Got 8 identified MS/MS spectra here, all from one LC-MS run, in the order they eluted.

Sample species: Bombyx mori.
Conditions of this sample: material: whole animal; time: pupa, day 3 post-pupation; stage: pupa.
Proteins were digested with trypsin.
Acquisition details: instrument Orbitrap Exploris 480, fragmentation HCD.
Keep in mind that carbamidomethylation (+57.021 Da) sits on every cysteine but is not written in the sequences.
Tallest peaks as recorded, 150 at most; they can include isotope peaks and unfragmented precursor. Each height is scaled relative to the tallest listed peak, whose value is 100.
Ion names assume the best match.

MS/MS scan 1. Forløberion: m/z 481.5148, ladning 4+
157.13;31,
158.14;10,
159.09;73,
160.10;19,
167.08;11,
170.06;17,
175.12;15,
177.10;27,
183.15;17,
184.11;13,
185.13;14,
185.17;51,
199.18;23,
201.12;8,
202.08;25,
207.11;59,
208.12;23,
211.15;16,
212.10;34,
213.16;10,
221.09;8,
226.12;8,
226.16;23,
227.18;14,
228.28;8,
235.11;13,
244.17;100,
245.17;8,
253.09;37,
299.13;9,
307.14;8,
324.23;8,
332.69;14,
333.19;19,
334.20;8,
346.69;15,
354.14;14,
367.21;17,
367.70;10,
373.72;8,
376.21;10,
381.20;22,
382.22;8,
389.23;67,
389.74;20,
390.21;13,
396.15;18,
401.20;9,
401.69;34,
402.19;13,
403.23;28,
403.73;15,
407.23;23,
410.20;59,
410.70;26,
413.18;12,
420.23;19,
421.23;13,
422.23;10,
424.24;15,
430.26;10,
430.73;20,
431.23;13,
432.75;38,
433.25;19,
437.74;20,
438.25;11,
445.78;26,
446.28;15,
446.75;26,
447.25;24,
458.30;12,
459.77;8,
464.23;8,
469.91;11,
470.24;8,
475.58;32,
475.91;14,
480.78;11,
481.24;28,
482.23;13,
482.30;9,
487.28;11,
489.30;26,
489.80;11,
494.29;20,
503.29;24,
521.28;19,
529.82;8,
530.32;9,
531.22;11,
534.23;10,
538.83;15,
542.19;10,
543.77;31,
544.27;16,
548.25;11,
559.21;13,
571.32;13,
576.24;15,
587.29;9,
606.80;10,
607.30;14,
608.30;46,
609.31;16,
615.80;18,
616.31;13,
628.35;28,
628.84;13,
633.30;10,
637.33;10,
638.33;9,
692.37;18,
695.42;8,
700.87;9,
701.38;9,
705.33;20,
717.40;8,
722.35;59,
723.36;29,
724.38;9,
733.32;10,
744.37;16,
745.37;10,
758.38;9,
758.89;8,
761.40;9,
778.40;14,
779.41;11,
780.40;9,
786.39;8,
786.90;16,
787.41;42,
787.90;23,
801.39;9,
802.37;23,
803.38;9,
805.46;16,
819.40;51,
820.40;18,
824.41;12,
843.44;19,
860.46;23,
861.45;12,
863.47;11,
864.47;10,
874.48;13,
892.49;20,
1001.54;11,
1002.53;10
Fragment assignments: y2 244.17 | y3 407.23 | y4 521.28 | y5 608.30 | y6 722.35 | y7 819.40 | y7++ 410.20 | b2 253.09 | b3 354.14 | b6 692.37 | b6++ 346.69 | b7 805.46 | b7++ 403.23 | b8++ 459.77 | b9++ 503.29 | y2-H2O 226.16 | y3-NH3 390.21 | y6-NH3 705.33 | y7-H2O 801.39 | y7-NH3 802.37 | y7-H2O++ 401.20 | y7-NH3++ 401.69 | b4-H2O 464.23 | b9-H2O++ 494.29 | int PNS 299.13 | int PLI 324.23 | int PNSN 413.18 | int PNSNY 576.24 | y2 iso1 245.17 | y7-NH3++ iso1 402.19 | b7++ iso1 403.73 | y7++ iso1 410.70 | y5 iso1 609.31 | y7-NH3 iso1 803.38 | y7 iso1 820.40
Suggested sequence: HDTKPLIISVPNSNYPK
Assignment confidence: 95%
Mass error: +2.0 ppm | Matched intensity: 30% | Neutral mass: 1922.030 Da

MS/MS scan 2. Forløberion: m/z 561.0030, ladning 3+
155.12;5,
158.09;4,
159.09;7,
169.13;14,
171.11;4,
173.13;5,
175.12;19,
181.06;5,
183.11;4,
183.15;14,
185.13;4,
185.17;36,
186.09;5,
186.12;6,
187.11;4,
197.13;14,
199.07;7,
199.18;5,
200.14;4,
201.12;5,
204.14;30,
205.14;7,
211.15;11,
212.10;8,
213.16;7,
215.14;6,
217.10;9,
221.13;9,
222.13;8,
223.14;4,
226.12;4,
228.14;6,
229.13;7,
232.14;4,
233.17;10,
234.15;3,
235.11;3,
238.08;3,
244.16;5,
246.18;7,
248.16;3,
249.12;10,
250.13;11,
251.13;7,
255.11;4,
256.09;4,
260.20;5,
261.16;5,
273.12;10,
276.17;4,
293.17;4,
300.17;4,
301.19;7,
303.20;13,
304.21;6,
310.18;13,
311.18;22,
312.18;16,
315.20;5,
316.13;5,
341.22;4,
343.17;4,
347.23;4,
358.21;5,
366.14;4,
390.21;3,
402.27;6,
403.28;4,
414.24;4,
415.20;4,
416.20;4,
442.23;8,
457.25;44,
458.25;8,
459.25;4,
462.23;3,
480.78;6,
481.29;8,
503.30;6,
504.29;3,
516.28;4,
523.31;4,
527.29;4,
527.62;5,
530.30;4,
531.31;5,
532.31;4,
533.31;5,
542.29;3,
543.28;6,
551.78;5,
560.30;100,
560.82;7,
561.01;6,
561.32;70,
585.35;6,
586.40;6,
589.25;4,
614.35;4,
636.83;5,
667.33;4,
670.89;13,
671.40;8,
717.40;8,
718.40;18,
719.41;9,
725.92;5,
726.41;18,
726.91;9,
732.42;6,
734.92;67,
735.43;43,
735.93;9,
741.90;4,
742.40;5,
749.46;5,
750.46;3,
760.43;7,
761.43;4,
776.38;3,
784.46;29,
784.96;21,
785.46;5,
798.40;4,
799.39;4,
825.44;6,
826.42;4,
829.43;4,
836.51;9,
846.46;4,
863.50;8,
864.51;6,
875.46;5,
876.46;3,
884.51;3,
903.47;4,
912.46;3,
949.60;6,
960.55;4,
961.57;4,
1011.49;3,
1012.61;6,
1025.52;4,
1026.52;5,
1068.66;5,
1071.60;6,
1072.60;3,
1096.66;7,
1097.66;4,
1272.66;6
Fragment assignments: y1 175.12 | y2 232.14 | y4 457.25 | y5 585.35 | y5++ 293.17 | y6 732.42 | y9 1071.60 | y10++ 614.35 | y11++ 670.89 | y12++ 734.92 | y13++ 784.46 | y13+++ 523.31 | b2 213.16 | b3 341.22 | b7 836.51 | b8 949.60 | b9 1096.66 | y1-NH3 158.09 | y3-NH3 343.17 | y9-H2O++ 527.29 | y12-H2O++ 725.92 | y12-NH3++ 726.41 | a2 185.17 | a9 1068.66 | p+++ 561.01 | y4 iso1 458.25 | y4 iso2 459.25 | y11++ iso1 671.40 | y12-NH3++ iso1 726.91 | y12++ iso1 735.43 | y12++ iso2 735.93 | y13++ iso1 784.96 | y13++ iso2 785.46 | y9 iso1 1072.60 | b9 iso1 1097.66
Suggested sequence: LVQLRPELFKPQGR
Assignment confidence: 99%
Mass error: +2.2 ppm | Matched intensity: 33% | Neutral mass: 1679.987 Da

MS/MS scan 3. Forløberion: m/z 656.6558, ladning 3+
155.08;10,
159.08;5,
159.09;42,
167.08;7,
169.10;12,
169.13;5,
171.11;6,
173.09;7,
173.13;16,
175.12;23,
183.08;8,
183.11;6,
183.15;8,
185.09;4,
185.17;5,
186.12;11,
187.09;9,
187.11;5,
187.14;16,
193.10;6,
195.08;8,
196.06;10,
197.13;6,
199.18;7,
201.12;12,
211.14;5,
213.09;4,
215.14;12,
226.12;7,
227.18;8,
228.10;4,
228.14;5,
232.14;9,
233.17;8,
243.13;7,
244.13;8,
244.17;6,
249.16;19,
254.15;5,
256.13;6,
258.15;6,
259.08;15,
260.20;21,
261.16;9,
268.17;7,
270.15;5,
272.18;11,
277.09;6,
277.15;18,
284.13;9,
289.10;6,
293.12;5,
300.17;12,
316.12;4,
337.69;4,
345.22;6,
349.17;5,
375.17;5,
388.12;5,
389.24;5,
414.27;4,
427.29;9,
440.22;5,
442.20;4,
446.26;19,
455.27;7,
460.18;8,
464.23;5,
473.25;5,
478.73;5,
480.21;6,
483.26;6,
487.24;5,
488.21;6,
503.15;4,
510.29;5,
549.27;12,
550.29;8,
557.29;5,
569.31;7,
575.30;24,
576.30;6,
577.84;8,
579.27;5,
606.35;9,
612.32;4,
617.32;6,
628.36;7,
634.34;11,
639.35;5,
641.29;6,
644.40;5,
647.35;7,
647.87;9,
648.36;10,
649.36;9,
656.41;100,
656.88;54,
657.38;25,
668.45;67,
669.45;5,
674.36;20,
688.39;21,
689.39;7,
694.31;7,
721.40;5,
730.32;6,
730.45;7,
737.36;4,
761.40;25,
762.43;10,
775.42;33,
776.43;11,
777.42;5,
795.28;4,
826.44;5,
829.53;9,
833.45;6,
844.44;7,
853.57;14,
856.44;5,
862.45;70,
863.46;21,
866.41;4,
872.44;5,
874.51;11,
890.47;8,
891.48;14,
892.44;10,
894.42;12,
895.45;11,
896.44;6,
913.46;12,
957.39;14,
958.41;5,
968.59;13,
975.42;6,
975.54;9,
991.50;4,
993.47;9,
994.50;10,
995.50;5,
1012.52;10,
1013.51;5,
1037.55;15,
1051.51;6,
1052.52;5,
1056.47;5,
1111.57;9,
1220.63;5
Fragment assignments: y2 260.20 | y3 389.24 | y4 446.26 | y5 575.30 | y6 688.39 | y7 775.42 | y8 862.45 | y9 975.54 | y12 1220.63 | b2 277.09 | y5-H2O 557.29 | y8-H2O 844.44 | b2-CH4SO 213.09 | b2-H2O 259.08 | b3-H2O 388.12 | b4-H2O 503.15 | b6-H2O 730.32 | b9-H2O 975.42 | b9-H2O++ 488.21 | int VSG-H2O 226.12 | int VSG 244.13 | int EGE 316.12 | y6 iso1 689.39 | y7 iso1 776.43 | y8 iso1 863.46
Suggested sequence: EM(+15.99)EDKVSGTLSSLEGELK
Assignment confidence: 90%
Mass error: +2.6 ppm | Matched intensity: 21% | Neutral mass: 1966.946 Da

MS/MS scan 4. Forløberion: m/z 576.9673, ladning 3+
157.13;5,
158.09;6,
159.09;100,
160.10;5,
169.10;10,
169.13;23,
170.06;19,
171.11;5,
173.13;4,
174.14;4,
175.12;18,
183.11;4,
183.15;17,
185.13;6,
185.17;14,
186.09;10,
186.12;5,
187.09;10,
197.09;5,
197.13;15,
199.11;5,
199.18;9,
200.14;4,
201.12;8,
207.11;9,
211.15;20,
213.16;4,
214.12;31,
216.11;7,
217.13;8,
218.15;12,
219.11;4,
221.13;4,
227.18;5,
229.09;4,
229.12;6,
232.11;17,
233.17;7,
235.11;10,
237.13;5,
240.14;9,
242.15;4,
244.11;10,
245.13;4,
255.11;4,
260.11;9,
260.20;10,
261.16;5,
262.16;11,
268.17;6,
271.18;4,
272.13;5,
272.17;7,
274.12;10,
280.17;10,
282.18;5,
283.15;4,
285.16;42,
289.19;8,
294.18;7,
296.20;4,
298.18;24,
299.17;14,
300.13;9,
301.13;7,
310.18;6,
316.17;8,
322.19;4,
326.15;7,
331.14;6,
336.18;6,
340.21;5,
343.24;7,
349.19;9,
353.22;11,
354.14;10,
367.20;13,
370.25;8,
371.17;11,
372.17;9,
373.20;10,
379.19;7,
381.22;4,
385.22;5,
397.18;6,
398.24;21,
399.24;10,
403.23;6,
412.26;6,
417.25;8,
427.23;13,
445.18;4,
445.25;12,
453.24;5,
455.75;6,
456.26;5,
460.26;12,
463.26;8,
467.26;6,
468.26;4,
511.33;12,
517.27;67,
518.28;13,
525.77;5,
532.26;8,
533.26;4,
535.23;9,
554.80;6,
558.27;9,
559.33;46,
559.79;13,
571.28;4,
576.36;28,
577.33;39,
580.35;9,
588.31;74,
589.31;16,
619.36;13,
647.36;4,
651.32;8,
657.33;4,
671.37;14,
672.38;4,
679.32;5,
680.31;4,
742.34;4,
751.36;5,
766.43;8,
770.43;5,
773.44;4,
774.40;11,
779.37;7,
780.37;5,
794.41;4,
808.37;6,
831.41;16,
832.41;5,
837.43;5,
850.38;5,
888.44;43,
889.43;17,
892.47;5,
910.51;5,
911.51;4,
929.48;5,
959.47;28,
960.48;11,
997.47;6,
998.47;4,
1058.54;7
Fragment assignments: y2 218.15 | y3 289.19 | y4 403.23 | y5 460.26 | y6 517.27 | y7 588.31 | y8 774.40 | y9 831.41 | y10 888.44 | y11 959.47 | y12 1058.54 | b2 214.12 | b3 285.16 | b4 398.24 | b5 511.33 | b7 770.43 | y2-H2O 200.14 | y2-NH3 201.12 | y3-H2O 271.18 | y4-H2O 385.22 | y7-NH3 571.28 | y8-NH3++ 379.19 | b2-NH3 197.09 | b4-NH3 381.22 | a2 186.12 | a4 370.25 | int AI-CO 157.13 | int NA-CO 158.09 | int VA 171.11 | int AI 185.13 | int NA 186.09 | int II-CO 199.18 | int GW-CO 216.11 | int II 227.18 | int GGN 229.09 | int CV-CO 232.11 | int GW 244.11 | int CV 260.11 | int IC 274.12 | int NAI 299.17 | int AGGN 300.13 | int GGW 301.13 | int CVA 331.14 | int AGGW 372.17 | int NAII 412.26 | Imm-W 159.09 | Imm-W iso1 160.10 | b4 iso1 399.24 | y6 iso1 518.28 | y7 iso1 589.31 | y9 iso1 832.41 | y10 iso1 889.43 | y11 iso1 960.48
Suggested sequence: VNAIICVAGGWAGGNAAK
Assignment confidence: 99%
Mass error: +1.4 ppm | Matched intensity: 48% | Neutral mass: 1727.880 Da

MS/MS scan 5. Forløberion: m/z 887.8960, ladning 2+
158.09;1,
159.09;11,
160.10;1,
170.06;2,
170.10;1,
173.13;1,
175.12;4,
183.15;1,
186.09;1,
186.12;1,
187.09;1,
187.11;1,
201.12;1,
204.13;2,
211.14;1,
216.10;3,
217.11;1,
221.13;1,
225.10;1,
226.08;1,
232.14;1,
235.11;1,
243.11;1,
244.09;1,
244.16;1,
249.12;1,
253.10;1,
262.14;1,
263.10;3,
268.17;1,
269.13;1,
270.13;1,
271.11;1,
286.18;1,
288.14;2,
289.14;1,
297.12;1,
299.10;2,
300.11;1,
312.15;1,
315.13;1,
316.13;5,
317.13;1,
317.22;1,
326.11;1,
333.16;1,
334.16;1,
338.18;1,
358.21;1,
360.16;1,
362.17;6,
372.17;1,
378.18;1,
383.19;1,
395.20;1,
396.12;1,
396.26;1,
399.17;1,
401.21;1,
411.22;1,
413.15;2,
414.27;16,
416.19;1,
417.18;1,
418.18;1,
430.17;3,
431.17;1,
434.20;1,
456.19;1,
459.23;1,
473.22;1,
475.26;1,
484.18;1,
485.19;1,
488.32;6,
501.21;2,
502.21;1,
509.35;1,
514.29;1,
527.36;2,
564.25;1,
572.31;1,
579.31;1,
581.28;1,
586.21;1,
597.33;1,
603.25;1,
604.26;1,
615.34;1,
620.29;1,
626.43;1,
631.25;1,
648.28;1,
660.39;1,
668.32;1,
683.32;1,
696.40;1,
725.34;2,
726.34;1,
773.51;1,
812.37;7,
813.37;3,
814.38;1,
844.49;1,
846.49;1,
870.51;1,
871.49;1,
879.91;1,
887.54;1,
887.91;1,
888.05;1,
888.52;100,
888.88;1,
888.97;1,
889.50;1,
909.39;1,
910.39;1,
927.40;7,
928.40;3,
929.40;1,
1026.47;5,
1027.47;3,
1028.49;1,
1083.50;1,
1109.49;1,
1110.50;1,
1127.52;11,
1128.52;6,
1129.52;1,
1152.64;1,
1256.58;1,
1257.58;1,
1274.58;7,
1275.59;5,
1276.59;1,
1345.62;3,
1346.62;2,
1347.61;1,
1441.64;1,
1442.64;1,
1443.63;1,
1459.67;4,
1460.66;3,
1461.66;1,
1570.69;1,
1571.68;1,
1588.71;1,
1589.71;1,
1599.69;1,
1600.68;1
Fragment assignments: y1 175.12 | y2 338.18 | y3 395.20 | y4 581.28 | y5 668.32 | y6 725.34 | y7 812.37 | y8 927.40 | y9 1026.47 | y10 1127.52 | y11 1274.58 | y12 1345.62 | y13 1459.67 | y14 1588.71 | b2 316.13 | b3 430.17 | b4 501.21 | b5 648.28 | b14 1600.68 | y1-NH3 158.09 | y3-NH3 378.18 | y8-H2O 909.39 | y11-H2O 1256.58 | y13-H2O 1441.64 | y13-NH3 1442.64 | y14-H2O 1570.69 | y14-NH3 1571.68 | b3-NH3 413.15 | b4-NH3 484.18 | b5-NH3 631.25 | a2 288.14 | a4 473.22 | a5 620.29 | int TV-CO 173.13 | int NA 186.09 | int TV 201.12 | int FT-CO 221.13 | int EN-H2O 226.08 | int EN 244.09 | int FT 249.12 | int ENA-H2O 297.12 | int ENA 315.13 | int NAF 333.16 | int NAFT 434.20 | Imm-W 159.09 | Imm-W iso1 160.10 | a2 iso1 289.14 | b2 iso1 317.13 | b4-NH3 iso1 485.19 | b4 iso1 502.21 | y6 iso1 726.34 | y7 iso1 813.37 | y7 iso2 814.38 | y8-H2O iso1 910.39 | y8 iso1 928.40 | y8 iso2 929.40 | y9 iso1 1027.47 | y10 iso1 1128.52 | y10 iso2 1129.52 | y11-H2O iso1 1257.58 | y11 iso1 1275.59 | y11 iso2 1276.59 | y12 iso1 1346.62 | y13 iso1 1460.66 | y13 iso2 1461.66 | y14 iso1 1589.71
Suggested sequence: WENAFTVDSGSWGYR
Assignment confidence: 99%
Mass error: +1.5 ppm | Matched intensity: 41% | Neutral mass: 1773.777 Da

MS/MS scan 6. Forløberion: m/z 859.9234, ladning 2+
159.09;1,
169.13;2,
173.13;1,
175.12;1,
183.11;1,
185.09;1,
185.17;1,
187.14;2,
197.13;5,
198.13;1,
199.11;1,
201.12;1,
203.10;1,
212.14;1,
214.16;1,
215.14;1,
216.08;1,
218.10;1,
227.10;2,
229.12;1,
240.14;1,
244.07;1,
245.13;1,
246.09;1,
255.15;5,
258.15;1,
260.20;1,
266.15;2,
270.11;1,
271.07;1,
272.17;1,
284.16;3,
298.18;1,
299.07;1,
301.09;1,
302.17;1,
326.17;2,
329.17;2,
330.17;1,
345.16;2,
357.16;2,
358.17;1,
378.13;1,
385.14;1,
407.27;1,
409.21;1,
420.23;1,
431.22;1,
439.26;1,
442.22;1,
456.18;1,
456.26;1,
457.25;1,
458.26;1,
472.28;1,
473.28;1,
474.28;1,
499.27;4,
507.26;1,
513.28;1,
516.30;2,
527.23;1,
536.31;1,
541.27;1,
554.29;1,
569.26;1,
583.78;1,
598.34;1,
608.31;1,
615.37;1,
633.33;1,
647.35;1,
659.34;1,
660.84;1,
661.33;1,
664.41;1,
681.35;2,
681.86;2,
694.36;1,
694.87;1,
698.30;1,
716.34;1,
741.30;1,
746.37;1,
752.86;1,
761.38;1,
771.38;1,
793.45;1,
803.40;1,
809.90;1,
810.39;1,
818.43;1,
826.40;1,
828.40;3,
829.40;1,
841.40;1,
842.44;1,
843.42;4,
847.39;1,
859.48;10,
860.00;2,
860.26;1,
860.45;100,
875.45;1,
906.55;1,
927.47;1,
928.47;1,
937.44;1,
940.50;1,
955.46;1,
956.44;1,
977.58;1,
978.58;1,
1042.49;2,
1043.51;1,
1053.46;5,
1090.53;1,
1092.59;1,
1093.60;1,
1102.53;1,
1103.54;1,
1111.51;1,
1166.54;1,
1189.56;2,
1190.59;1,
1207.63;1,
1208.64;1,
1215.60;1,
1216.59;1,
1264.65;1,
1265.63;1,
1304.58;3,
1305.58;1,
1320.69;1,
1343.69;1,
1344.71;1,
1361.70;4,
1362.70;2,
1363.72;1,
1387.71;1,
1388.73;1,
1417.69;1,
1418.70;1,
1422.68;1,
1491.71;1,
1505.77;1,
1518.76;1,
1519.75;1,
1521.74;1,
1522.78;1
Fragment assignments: y2 260.20 | y3 420.23 | y4 507.26 | y5 608.31 | y6 771.38 | y7 828.40 | y8 927.47 | y9 1042.49 | y10 1189.56 | y11 1304.58 | y12 1417.69 | y14++ 810.39 | b2 201.12 | b3 302.17 | b2-H2O 183.11 | b3-H2O 284.16 | b6-H2O 659.34 | a2 173.13 | int TID 330.17 | int DFD 378.13 | y7 iso1 829.40 | y8 iso1 928.47 | y11 iso1 1305.58 | y12 iso1 1418.70
Suggested sequence: VTTIDFDVGYTSCLK
Assignment confidence: 99%
Mass error: +5.2 ppm | Matched intensity: 11% | Neutral mass: 1717.832 Da

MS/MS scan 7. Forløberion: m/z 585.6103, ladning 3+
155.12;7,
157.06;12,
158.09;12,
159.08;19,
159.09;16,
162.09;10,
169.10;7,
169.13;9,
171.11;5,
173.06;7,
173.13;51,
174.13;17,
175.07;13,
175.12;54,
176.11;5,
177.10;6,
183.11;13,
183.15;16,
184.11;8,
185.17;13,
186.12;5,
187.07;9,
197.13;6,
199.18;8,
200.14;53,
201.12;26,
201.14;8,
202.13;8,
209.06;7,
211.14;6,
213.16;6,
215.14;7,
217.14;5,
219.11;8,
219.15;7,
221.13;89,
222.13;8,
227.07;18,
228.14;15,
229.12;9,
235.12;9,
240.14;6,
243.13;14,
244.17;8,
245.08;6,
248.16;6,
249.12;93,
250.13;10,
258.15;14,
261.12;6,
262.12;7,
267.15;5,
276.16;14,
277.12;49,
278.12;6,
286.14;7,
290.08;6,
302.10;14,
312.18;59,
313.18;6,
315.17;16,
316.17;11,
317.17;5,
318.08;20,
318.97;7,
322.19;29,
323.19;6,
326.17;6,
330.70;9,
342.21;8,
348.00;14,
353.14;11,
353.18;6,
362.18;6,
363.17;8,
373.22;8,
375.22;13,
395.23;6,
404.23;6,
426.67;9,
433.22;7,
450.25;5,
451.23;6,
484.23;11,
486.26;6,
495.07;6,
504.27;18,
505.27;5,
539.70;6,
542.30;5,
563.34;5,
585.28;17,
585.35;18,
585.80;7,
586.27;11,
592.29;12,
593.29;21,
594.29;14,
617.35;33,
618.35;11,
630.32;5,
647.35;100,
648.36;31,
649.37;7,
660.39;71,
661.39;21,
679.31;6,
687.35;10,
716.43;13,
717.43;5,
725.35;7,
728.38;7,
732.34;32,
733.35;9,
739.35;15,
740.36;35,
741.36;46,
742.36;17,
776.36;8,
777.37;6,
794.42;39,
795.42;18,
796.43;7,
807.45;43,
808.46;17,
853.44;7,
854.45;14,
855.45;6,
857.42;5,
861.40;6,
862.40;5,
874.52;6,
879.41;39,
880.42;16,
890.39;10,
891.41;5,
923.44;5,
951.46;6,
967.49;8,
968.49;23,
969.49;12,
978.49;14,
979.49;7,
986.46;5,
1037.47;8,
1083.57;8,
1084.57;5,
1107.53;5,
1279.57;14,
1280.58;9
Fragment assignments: y1 175.12 | y2 312.18 | y4 484.23 | y6 732.34 | y7 879.41 | y8 978.49 | y9 1107.53 | y11 1279.57 | b2 249.12 | b3 363.17 | y1-NH3 158.09 | y7-H2O 861.40 | a2 221.13 | int IGD 286.14 | int GDE 302.10 | a2 iso1 222.13 | b2 iso1 250.13 | y2 iso1 313.18 | y6 iso1 733.35 | y7-H2O iso1 862.40 | y7 iso1 880.42 | y8 iso1 979.49 | y11 iso1 1280.58
Suggested sequence: TFNIGDEVFFTGDHR
Assignment confidence: 99%
Mass error: +1.7 ppm | Matched intensity: 24% | Neutral mass: 1753.809 Da

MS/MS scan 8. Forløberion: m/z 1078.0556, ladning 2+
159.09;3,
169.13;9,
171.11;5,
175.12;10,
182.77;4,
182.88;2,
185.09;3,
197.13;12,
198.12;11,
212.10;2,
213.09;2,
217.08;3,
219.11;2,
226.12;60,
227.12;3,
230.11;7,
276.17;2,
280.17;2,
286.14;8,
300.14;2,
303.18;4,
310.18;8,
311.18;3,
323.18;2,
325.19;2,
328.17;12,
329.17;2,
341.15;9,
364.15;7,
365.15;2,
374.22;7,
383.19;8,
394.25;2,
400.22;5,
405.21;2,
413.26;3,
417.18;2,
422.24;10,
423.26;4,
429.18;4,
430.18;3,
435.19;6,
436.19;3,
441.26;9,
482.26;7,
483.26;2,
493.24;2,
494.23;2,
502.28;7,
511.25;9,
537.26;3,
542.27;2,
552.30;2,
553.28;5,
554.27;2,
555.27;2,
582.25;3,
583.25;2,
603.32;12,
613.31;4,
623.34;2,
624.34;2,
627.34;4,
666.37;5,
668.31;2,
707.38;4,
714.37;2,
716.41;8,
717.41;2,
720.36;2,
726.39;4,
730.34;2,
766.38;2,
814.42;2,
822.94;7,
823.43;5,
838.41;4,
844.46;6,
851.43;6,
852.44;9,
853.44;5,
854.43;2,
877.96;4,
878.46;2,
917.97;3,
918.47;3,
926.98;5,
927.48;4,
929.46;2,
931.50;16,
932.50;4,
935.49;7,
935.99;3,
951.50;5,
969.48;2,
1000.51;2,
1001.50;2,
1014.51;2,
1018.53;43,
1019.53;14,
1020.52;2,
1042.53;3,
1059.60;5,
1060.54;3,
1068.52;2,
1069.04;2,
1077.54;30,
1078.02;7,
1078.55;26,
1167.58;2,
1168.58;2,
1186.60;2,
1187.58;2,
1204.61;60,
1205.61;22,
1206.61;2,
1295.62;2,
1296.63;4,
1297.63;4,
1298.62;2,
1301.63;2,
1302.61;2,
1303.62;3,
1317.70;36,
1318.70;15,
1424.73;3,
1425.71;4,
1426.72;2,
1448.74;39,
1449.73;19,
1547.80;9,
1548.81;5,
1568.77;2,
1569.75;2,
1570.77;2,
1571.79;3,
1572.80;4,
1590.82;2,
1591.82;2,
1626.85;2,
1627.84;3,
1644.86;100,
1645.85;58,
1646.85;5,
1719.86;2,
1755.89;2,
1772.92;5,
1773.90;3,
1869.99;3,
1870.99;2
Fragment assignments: y1 175.12 | y2 303.18 | y3 374.22 | y4 502.28 | y5 603.32 | y6 716.41 | y7 844.46 | y8 931.50 | y9 1018.53 | y10 1204.61 | y11 1317.70 | y12 1448.74 | y13 1547.80 | y14 1644.86 | y14++ 822.94 | y15 1772.92 | y16 1869.99 | y16++ 935.49 | b2 171.11 | b3 286.14 | b4 383.19 | b5 511.25 | b7 707.38 | b8 838.41 | b9 951.50 | y9-H2O 1000.51 | y9-NH3 1001.50 | y10-H2O 1186.60 | y10-NH3 1187.58 | y14-H2O 1626.85 | y14-NH3 1627.84 | y14-NH3++ 814.42 | y15-NH3 1755.89 | y15-H2O++ 877.96 | y16-NH3++ 926.98 | b5-H2O 493.24 | b5-NH3 494.23 | int PV-CO 169.13 | int DP-CO 185.09 | int PV 197.13 | int PQ-CO 198.12 | int TQ-H2O 212.10 | int DP 213.09 | int PQ 226.12 | int TQ 230.11 | int QPV 325.19 | int PVM 328.17 | int DPQ 341.15 | int PQPV 422.24 | int PVML 441.26 | int PQPVM 553.28 | int PVMLW 627.34 | int PQPVML 666.37 | Imm-W 159.09 | int PQ iso1 227.12 | int PVM iso1 329.17 | y6 iso1 717.41 | y14++ iso1 823.43 | y15-H2O++ iso1 878.46 | y16-NH3++ iso1 927.48 | y8 iso1 932.50 | y16++ iso1 935.99 | y9 iso1 1019.53 | y10 iso1 1205.61 | y10 iso2 1206.61 | y11 iso1 1318.70 | y12 iso1 1449.73 | y13 iso1 1548.81 | y16 iso1 1870.99
Suggested sequence: GLDPQPVMLWSSQLTQAQR
Assignment confidence: 99%
Mass error: +3.5 ppm | Matched intensity: 67% | Neutral mass: 2154.097 Da